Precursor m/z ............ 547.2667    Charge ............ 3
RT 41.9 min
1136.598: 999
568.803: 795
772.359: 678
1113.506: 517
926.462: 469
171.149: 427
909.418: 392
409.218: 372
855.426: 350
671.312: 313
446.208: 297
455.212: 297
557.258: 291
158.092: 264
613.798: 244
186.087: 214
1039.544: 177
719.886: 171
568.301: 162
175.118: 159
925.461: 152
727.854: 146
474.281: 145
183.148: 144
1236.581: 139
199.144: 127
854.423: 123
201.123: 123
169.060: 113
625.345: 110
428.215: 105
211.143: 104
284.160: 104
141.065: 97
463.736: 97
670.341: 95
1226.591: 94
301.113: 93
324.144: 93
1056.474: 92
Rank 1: NADLIGFHTFDYAR
Assignment confidence: confident, 99%
Modified residues: none; Chemical formula: C75H106N20O22; Monoisotopic mass: 1638.7791 Da; Error: -0.5 ppm; Intensity explained: 46%; Protein match: Alpha,alpha-trehalose-phosphate synthase [UDP-forming] 5 (TPS5, O23617); Protein positions: 254-267; Cleavage: one end was not made by the enzyme; Order taken from the database: N1-A2, G6-F7, F10-D11, Y12-A13
Fragment ions:
y1 +R 175.118
y3 +YA 409.218
y5 +FD 671.312
y6 +T 772.359
y7 +H 909.418
y7++ 455.212
y9 +GF 1113.506
y9++ 557.258
y10 +I 1226.591
y10++ 613.798
y11++ +L 670.341
y12++ +D 727.854
b2 +NA 186.087
b3 +D 301.113
y7-H2O++ 446.208
b2-NH3 169.060
a2 158.092

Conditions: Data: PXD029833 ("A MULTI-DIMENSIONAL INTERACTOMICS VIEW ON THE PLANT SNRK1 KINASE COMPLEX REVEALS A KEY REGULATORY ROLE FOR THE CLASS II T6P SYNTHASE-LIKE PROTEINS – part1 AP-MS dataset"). Species of origin: Arabidopsis thaliana. Protein cleavage by trypsin.